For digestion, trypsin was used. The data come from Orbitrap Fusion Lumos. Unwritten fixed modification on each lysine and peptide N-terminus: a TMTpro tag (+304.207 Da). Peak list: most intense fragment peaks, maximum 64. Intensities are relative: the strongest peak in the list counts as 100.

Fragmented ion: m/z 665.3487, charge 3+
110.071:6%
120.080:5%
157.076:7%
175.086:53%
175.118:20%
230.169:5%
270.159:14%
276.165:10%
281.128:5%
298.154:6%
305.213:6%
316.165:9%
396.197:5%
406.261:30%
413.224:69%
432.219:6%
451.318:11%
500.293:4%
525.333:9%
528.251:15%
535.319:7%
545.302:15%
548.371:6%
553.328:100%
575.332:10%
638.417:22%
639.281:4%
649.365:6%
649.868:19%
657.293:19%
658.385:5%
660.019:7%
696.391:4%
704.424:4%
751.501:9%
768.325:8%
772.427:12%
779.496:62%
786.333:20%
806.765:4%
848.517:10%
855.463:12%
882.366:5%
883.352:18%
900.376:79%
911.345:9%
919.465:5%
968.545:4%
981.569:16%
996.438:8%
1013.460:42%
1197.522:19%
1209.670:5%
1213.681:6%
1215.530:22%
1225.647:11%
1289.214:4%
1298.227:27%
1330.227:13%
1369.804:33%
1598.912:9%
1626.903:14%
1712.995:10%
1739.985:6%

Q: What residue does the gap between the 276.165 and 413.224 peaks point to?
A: Observed difference: 137.059. Matching residue: histidine (H). Residue mass: 137.059.

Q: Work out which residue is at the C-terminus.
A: R, arginine.

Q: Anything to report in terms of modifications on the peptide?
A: Yes, modified as follows: oxidation on W5.

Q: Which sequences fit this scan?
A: TFLIW[Oxidation]INEEDHTR
Conf.: 0.90

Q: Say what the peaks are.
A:
- imm. H, 110.071
- imm. F, 120.080
- y1, 175.118
- y2, 276.165
- tag ion, 305.213
- internal IW[Oxidation], 316.165
- y3-NH3, 396.197
- b1, 406.261
- y3, 413.224
- a2, 525.333
- y4, 528.251
- b2-H2O, 535.319
- b2, 553.328
- a3, 638.417
- y5-H2O, 639.281
- y5, 657.293
- a4, 751.501
- y6-H2O, 768.325
- b4, 779.496
- y6, 786.333
- y7-H2O, 882.366
- y7-NH3, 883.352
- y7, 900.376
- b5, 981.569
- y8-NH3, 996.438
- y8, 1013.460
- y9-H2O, 1197.522
- y9, 1215.530

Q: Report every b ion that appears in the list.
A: b1, b2, b4 and b5.

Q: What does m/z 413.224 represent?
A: You are looking at y3 at m/z 413.224, which corresponds to the last 3 residues (HTR), charge 1+.

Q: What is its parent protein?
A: Creatine kinase S-type, mitochondrial (Ckmt2, Q6P8J7), residues 258 to 270.